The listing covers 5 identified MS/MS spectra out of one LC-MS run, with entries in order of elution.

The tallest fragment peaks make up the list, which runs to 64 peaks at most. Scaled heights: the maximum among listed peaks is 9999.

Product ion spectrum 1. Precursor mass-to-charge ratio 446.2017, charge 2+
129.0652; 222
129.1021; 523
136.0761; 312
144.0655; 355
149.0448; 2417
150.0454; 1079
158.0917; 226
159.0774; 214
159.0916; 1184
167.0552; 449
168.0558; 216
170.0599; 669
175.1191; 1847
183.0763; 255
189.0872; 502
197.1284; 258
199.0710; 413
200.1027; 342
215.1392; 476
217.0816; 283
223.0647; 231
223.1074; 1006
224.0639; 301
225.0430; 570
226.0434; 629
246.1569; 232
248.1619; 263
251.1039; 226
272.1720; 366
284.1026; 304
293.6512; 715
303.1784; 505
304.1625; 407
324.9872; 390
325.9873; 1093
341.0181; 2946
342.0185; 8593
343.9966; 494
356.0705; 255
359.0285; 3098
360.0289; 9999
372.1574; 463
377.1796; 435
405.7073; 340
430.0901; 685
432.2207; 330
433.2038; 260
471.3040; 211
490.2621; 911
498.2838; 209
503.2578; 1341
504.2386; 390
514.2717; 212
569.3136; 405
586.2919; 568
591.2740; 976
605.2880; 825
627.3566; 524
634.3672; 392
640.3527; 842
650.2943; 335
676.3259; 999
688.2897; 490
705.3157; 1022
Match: WNSAEER
Reliability: strong
Molecular formula: C37H54N12O14 | Precursor neutral mass: 890.389 Da
Annotation:
129.0652; 222 = ?
129.1021; 523 = ?
136.0761; 312 = ?
144.0655; 355 = ?
149.0448; 2417 = ?
150.0454; 1079 = ?
158.0917; 226 = y1-NH3+
159.0774; 214 = ?
159.0916; 1184 = immonium W
167.0552; 449 = ?
168.0558; 216 = ?
170.0599; 669 = ?
175.1191; 1847 = y1+
183.0763; 255 = ?
189.0872; 502 = ?
197.1284; 258 = ?
199.0710; 413 = ?
200.1027; 342 = ?
215.1392; 476 = ?
217.0816; 283 = ?
223.0647; 231 = ?
223.1074; 1006 = ?
224.0639; 301 = ?
225.0430; 570 = ?
226.0434; 629 = ?
246.1569; 232 = ?
248.1619; 263 = ?
251.1039; 226 = ?
272.1720; 366 = ?
284.1026; 304 = b2-NH3+
293.6512; 715 = ?
303.1784; 505 = ?
304.1625; 407 = y2+
324.9872; 390 = ?
325.9873; 1093 = ?
341.0181; 2946 = ?
342.0185; 8593 = ?
343.9966; 494 = ?
356.0705; 255 = ?
359.0285; 3098 = ?
360.0289; 9999 = ?
372.1574; 463 = ?
377.1796; 435 = ?
405.7073; 340 = ?
430.0901; 685 = ?
432.2207; 330 = ?
433.2038; 260 = y3+
471.3040; 211 = ?
490.2621; 911 = ?
498.2838; 209 = ?
503.2578; 1341 = ?
504.2386; 390 = y4+
514.2717; 212 = ?
569.3136; 405 = ?
586.2919; 568 = ?
591.2740; 976 = y5+
605.2880; 825 = ?
627.3566; 524 = ?
634.3672; 392 = ?
640.3527; 842 = ?
650.2943; 335 = ?
676.3259; 999 = ?
688.2897; 490 = y6-NH3+
705.3157; 1022 = y6+
Another precursor seems to contribute: DTADISDR (2+), giving b2+ (217.08); y3+ (377.18); y4+ (490.26); y5+ (605.29); y6+ (676.33)

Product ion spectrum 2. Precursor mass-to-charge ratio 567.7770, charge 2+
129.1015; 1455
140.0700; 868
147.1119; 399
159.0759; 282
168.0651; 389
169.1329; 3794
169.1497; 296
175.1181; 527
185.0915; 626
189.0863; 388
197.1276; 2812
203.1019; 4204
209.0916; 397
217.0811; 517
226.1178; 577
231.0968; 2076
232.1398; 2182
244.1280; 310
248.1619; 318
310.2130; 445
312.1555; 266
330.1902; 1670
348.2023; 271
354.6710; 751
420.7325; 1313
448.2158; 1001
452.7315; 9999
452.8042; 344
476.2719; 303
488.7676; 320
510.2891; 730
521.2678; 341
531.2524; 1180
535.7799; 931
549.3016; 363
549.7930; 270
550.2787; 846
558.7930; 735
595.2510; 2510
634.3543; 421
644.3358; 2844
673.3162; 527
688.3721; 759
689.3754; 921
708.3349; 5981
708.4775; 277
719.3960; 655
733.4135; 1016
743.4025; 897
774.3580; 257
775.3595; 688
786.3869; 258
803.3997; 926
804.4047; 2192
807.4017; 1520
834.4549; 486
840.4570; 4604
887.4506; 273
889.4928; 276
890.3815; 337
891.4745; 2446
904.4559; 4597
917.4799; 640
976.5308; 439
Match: TEPVIM[Oxidation]TDGR
Reliability: very strong
Molecular formula: C46H79N13O18S | Precursor neutral mass: 1133.539 Da
Annotation:
129.1015; 1455 = ?
140.0700; 868 = ?
147.1119; 399 = ?
159.0759; 282 = ?
168.0651; 389 = ?
169.1329; 3794 = int(PV-CO)
169.1497; 296 = ?
175.1181; 527 = y1+
185.0915; 626 = ?
189.0863; 388 = int(TD-CO)
197.1276; 2812 = int(PV)
203.1019; 4204 = a2+
209.0916; 397 = ?
217.0811; 517 = int(TD)
226.1178; 577 = ?
231.0968; 2076 = b2+
232.1398; 2182 = y2+
244.1280; 310 = ?
248.1619; 318 = ?
310.2130; 445 = int(PVI)
312.1555; 266 = ?
330.1902; 1670 = ?
348.2023; 271 = ?
354.6710; 751 = y6++
420.7325; 1313 = y8-CH4SO++
448.2158; 1001 = y4+
452.7315; 9999 = y8++
452.8042; 344 = ?
476.2719; 303 = ?
488.7676; 320 = ?
510.2891; 730 = ?
521.2678; 341 = ?
531.2524; 1180 = y5-CH4SO+
535.7799; 931 = parent-CH4SO++
549.3016; 363 = ?
549.7930; 270 = ?
550.2787; 846 = ?
558.7930; 735 = ?
595.2510; 2510 = y5+
634.3543; 421 = ?
644.3358; 2844 = y6-CH4SO+
673.3162; 527 = ?
688.3721; 759 = ?
689.3754; 921 = ?
708.3349; 5981 = y6+
708.4775; 277 = ?
719.3960; 655 = ?
733.4135; 1016 = ?
743.4025; 897 = y7-CH4SO+
774.3580; 257 = ?
775.3595; 688 = ?
786.3869; 258 = ?
803.3997; 926 = ?
804.4047; 2192 = ?
807.4017; 1520 = y7+
834.4549; 486 = ?
840.4570; 4604 = y8-CH4SO+
887.4506; 273 = ?
889.4928; 276 = ?
890.3815; 337 = ?
891.4745; 2446 = ?
904.4559; 4597 = y8+
917.4799; 640 = ?
976.5308; 439 = ?

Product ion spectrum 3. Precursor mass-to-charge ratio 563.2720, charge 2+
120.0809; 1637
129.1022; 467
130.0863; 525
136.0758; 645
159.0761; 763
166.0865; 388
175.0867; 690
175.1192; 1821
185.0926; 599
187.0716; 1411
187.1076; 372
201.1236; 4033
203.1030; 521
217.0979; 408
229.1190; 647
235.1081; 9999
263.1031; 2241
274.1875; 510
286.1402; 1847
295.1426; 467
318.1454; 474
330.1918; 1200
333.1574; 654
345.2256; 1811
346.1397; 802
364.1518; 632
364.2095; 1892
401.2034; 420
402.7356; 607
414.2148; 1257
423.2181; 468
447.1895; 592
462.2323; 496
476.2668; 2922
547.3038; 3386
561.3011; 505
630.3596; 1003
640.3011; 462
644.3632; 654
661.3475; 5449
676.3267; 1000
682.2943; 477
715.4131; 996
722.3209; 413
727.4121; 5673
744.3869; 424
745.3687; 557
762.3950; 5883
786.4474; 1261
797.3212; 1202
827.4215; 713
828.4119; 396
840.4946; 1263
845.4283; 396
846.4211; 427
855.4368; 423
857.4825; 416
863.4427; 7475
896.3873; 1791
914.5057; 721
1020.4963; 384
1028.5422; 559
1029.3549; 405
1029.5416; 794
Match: DFTTNAMAVR
Reliability: very strong
Molecular formula: C47H76N14O16S | Precursor neutral mass: 1124.529 Da
Annotation:
120.0809; 1637 = immonium F
129.1022; 467 = ?
130.0863; 525 = ?
136.0758; 645 = ?
159.0761; 763 = ?
166.0865; 388 = ?
175.0867; 690 = ?
175.1192; 1821 = y1+
185.0926; 599 = int(TT-H2O)
187.0716; 1411 = ?
187.1076; 372 = ?
201.1236; 4033 = ?
203.1030; 521 = int(TT)
217.0979; 408 = ?
229.1190; 647 = ?
235.1081; 9999 = a2+
263.1031; 2241 = b2+
274.1875; 510 = y2+
286.1402; 1847 = ?
295.1426; 467 = ?
318.1454; 474 = ?
330.1918; 1200 = ?
333.1574; 654 = ?
345.2256; 1811 = y3+
346.1397; 802 = b3-H2O+
364.1518; 632 = b3+
364.2095; 1892 = ?
401.2034; 420 = ?
402.7356; 607 = ?
414.2148; 1257 = ?
423.2181; 468 = y8-H2O++
447.1895; 592 = b4-H2O+
462.2323; 496 = ?
476.2668; 2922 = y4+
547.3038; 3386 = y5+
561.3011; 505 = ?
630.3596; 1003 = ?
640.3011; 462 = ?
644.3632; 654 = ?
661.3475; 5449 = y6+
676.3267; 1000 = ?
682.2943; 477 = ?
715.4131; 996 = ?
722.3209; 413 = ?
727.4121; 5673 = ?
744.3869; 424 = y7-H2O+
745.3687; 557 = y7-NH3+
762.3950; 5883 = y7+
786.4474; 1261 = ?
797.3212; 1202 = ?
827.4215; 713 = ?
828.4119; 396 = ?
840.4946; 1263 = ?
845.4283; 396 = y8-H2O+
846.4211; 427 = y8-NH3+
855.4368; 423 = ?
857.4825; 416 = ?
863.4427; 7475 = y8+
896.3873; 1791 = ?
914.5057; 721 = ?
1020.4963; 384 = ?
1028.5422; 559 = ?
1029.3549; 405 = ?
1029.5416; 794 = ?

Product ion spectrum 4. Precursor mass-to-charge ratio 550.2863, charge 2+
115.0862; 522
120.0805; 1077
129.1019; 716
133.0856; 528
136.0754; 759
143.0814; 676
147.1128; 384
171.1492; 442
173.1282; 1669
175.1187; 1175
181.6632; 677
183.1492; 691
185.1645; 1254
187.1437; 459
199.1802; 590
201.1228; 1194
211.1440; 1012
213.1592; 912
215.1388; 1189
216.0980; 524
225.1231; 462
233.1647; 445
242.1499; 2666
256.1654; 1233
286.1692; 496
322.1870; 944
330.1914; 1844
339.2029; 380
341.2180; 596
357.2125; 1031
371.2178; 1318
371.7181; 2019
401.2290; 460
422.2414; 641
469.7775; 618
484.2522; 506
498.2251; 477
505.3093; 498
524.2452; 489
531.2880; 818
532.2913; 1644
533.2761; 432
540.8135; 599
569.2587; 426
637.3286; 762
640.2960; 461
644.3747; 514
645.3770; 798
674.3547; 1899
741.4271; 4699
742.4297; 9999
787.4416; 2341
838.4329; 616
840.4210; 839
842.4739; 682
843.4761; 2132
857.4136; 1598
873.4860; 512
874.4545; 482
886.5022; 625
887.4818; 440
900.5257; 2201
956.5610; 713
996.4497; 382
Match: LQVPSPSEAAT
Reliability: strong
Molecular formula: C47H78N12O18 | Precursor neutral mass: 1098.558 Da
Annotation:
115.0862; 522 = ?
120.0805; 1077 = ?
129.1019; 716 = ?
133.0856; 528 = ?
136.0754; 759 = ?
143.0814; 676 = ?
147.1128; 384 = ?
171.1492; 442 = ?
173.1282; 1669 = ?
175.1187; 1175 = ?
181.6632; 677 = ?
183.1492; 691 = ?
185.1645; 1254 = ?
187.1437; 459 = ?
199.1802; 590 = ?
201.1228; 1194 = ?
211.1440; 1012 = ?
213.1592; 912 = ?
215.1388; 1189 = ?
216.0980; 524 = ?
225.1231; 462 = b2-NH3+
233.1647; 445 = ?
242.1499; 2666 = b2+
256.1654; 1233 = ?
286.1692; 496 = ?
322.1870; 944 = ?
330.1914; 1844 = ?
339.2029; 380 = ?
341.2180; 596 = b3+
357.2125; 1031 = ?
371.2178; 1318 = ?
371.7181; 2019 = ?
401.2290; 460 = ?
422.2414; 641 = ?
469.7775; 618 = ?
484.2522; 506 = ?
498.2251; 477 = ?
505.3093; 498 = ?
524.2452; 489 = ?
531.2880; 818 = ?
532.2913; 1644 = ?
533.2761; 432 = ?
540.8135; 599 = ?
569.2587; 426 = ?
637.3286; 762 = ?
640.2960; 461 = ?
644.3747; 514 = ?
645.3770; 798 = ?
674.3547; 1899 = ?
741.4271; 4699 = ?
742.4297; 9999 = ?
787.4416; 2341 = ?
838.4329; 616 = b8+
840.4210; 839 = y9-H2O+
842.4739; 682 = ?
843.4761; 2132 = ?
857.4136; 1598 = ?
873.4860; 512 = ?
874.4545; 482 = ?
886.5022; 625 = ?
887.4818; 440 = ?
900.5257; 2201 = ?
956.5610; 713 = ?
996.4497; 382 = ?
Another precursor seems to contribute: AALTPLVQER (2+), giving b2+ (143.08); y1+ (175.12); b3+ (256.17); b4+ (357.21); y4+ (531.29); y5+ (644.37); y6+ (741.43); y7+ (842.47)

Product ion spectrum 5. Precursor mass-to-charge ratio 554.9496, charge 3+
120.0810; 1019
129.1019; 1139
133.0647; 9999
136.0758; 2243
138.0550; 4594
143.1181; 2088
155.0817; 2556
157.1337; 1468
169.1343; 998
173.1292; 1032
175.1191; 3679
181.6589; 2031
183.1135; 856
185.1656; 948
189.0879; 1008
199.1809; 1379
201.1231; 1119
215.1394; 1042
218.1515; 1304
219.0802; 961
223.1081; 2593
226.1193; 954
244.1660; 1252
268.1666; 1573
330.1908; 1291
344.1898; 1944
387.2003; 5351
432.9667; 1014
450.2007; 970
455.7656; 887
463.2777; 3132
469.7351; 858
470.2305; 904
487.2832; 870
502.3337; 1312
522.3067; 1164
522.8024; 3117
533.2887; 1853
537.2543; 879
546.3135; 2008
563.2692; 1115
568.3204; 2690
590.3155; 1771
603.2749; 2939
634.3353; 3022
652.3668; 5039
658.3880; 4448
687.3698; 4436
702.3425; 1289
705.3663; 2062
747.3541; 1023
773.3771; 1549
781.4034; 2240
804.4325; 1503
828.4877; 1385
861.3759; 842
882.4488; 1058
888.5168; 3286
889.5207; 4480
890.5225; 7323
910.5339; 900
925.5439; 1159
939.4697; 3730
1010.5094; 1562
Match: SYQAILDANPGSVEAK
Reliability: strong
Molecular formula: C72H115N19O26 | Precursor neutral mass: 1661.827 Da
Annotation:
120.0810; 1019 = ?
129.1019; 1139 = y1-H2O+
133.0647; 9999 = ?
136.0758; 2243 = immonium Y
138.0550; 4594 = ?
143.1181; 2088 = ?
155.0817; 2556 = ?
157.1337; 1468 = ?
169.1343; 998 = ?
173.1292; 1032 = ?
175.1191; 3679 = ?
181.6589; 2031 = ?
183.1135; 856 = ?
185.1656; 948 = ?
189.0879; 1008 = ?
199.1809; 1379 = ?
201.1231; 1119 = y2-NH3+
215.1394; 1042 = ?
218.1515; 1304 = y2+
219.0802; 961 = ?
223.1081; 2593 = a2+
226.1193; 954 = ?
244.1660; 1252 = ?
268.1666; 1573 = ?
330.1908; 1291 = ?
344.1898; 1944 = y7++
387.2003; 5351 = ?
432.9667; 1014 = ?
450.2007; 970 = b4+
455.7656; 887 = ?
463.2777; 3132 = ?
469.7351; 858 = ?
470.2305; 904 = ?
487.2832; 870 = ?
502.3337; 1312 = ?
522.3067; 1164 = ?
522.8024; 3117 = ?
533.2887; 1853 = y5+
537.2543; 879 = ?
546.3135; 2008 = ?
563.2692; 1115 = ?
568.3204; 2690 = ?
590.3155; 1771 = y6+
603.2749; 2939 = ?
634.3353; 3022 = y13-NH3++
652.3668; 5039 = ?
658.3880; 4448 = ?
687.3698; 4436 = y7+
702.3425; 1289 = ?
705.3663; 2062 = ?
747.3541; 1023 = ?
773.3771; 1549 = b7-H2O+
781.4034; 2240 = ?
804.4325; 1503 = ?
828.4877; 1385 = ?
861.3759; 842 = ?
882.4488; 1058 = ?
888.5168; 3286 = ?
889.5207; 4480 = ?
890.5225; 7323 = ?
910.5339; 900 = ?
925.5439; 1159 = ?
939.4697; 3730 = ?
1010.5094; 1562 = ?

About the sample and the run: The biological material was derived from Mycobacterium tuberculosis H37Rv. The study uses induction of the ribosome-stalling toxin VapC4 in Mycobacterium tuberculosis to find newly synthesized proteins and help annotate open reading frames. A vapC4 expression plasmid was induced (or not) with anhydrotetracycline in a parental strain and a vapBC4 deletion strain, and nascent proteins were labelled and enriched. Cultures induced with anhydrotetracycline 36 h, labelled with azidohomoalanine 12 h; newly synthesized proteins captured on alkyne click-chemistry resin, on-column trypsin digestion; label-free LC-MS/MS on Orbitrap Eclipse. For digestion, trypsin was used. The experiment used Orbitrap Eclipse as its mass spectrometer.